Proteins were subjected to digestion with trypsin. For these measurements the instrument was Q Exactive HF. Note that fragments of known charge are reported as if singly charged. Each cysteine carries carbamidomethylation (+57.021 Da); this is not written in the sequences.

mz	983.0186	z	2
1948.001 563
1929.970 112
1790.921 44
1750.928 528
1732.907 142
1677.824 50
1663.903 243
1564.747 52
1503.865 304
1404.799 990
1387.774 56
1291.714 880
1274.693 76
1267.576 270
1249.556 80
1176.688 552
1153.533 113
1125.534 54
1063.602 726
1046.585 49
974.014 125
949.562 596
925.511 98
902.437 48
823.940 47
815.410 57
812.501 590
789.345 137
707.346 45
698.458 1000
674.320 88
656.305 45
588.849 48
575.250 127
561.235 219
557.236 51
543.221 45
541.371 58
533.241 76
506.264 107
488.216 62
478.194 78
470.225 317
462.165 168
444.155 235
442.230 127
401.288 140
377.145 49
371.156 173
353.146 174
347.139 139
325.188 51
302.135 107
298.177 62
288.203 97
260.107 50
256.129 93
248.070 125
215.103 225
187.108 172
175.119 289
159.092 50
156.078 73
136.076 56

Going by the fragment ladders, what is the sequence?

The neutral mass of the precursor (m/z 983.0186, 2+) is 1964.023 Da.

Here is the y series, read from the C-terminus and starting from water plus a proton (19.018):
y1 175.119: +156.101 = R
y2 288.203: +113.084 = L/I
y3 401.288: +113.085 = L/I
y 698.458: +297.170 = an unresolved gap
y 812.501: +114.043 = N
y 949.562: +137.061 = H
y 1063.602: +114.040 = N
y 1176.688: +113.086 = L/I
y 1291.714: +115.026 = D
y 1404.799: +113.085 = L/I
y 1503.865: +99.066 = V
y 1663.903: +160.038 = C(+57.02)
y 1750.928: +87.025 = S
From the final y ion to the full peptide (MH+): 214.10 = tentatively D + V, order unknown

b ladder (N-terminus first), start = proton (1.007):
b2 215.103: +214.096 = tentatively D + V, order unknown
b3 302.135: +87.032 = S
b4 462.165: +160.030 = C(+57.02)
b5 561.235: +99.070 = V
b6 674.320: +113.085 = L/I
b7 789.345: +115.025 = D
b8 902.437: +113.092 = L/I
b10 1153.533: +251.096 = tentatively H + N, order unknown
b11 1267.576: +114.043 = N
b 1564.747: +297.171 = an unresolved gap
b 1677.824: +113.077 = L/I
b 1790.921: +113.097 = L/I
From the final b ion to the full peptide (MH+, water subtracted): 156.10 = R

Result: (214.096 Da)SCVLDLNHN(297.171 Da)LLR, incomplete where a mass is shown. Any L could be I.

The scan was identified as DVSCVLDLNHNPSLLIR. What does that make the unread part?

- DV: calculated 214.095, observed 214.096
- PSL: calculated 297.169, observed 297.171
Whole peptide: calculated 1964.015 Da, measured 1964.023.

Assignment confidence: almost certain
Identified fragments: y1 = 175.119, a2 = 187.108, b2 = 215.103, SC internal = 248.070, CV internal = 260.107, y2 = 288.203, PSL internal = 298.177, b3 = 302.135, VSC internal = 347.139, y3 = 401.288, b4-H2O = 444.155, b4 = 462.165, CVLD internal = 488.216, a5 = 533.241, b5-H2O = 543.221, b5 = 561.235, y10(2+) = 588.849, b6-H2O = 656.305, b6 = 674.320, y6 = 698.458, b7 = 789.345, y7 = 812.501, y14-NH3(2+) = 823.940, b8 = 902.437, y16(2+) = 925.511, y8 = 949.562, parent-H2O(2+) = 974.014, y9-NH3 = 1046.585, y9 = 1063.602, a10 = 1125.534, b10 = 1153.533, y10 = 1176.688, b11-H2O = 1249.556, b11 = 1267.576, y11-NH3 = 1274.693, y11 = 1291.714, y12-NH3 = 1387.774, y12 = 1404.799, y13 = 1503.865, b14 = 1564.747, y14 = 1663.903, b15 = 1677.824, y15-H2O = 1732.907, y15 = 1750.928, b16 = 1790.921